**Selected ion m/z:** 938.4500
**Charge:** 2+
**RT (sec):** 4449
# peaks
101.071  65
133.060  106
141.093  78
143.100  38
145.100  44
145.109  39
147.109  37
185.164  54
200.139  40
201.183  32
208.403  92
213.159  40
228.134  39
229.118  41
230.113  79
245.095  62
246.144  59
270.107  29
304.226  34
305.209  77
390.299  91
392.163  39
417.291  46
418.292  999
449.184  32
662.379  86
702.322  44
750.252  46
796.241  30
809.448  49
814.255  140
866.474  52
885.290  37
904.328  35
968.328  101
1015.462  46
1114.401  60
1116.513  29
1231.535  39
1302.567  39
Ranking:
- (itraq8)-LPM(ox)FGC(mmts)TDATQVLN (0.50)
- (itraq8)-LPM(ox)FGC(mmts)TDATQVIN (0.50)
These differ only by I and L, which have the same mass.
Annotated peaks (top candidate):
101.071 → imm(Q)
133.060 → y1
185.164 → int VL-CO
213.159 → int VL
228.134 → y2-H2O
229.118 → y2-NH3
230.113 → int TQ
245.095 → int PM(ox)
246.144 → y2
305.209 → whole tag
390.299 → a1
392.163 → int PM(ox)F
418.292 → b1
449.184 → int PM(ox)FG
662.379 → b3
809.448 → b4
866.474 → b5
1015.462 → b6
1116.513 → b7
1231.535 → b8
1302.567 → b9

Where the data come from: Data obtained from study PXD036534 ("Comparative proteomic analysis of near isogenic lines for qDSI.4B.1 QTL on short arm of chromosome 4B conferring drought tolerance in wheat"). Organism of origin: Triticum aestivum. Sample details: strain: near-isogenic line pair qDSI.4B.1-8; material: flag leaf; time: 7 days after anthesis; fraction: 8. The proteins were cleaved with trypsin. Acquired on Q Exactive HF.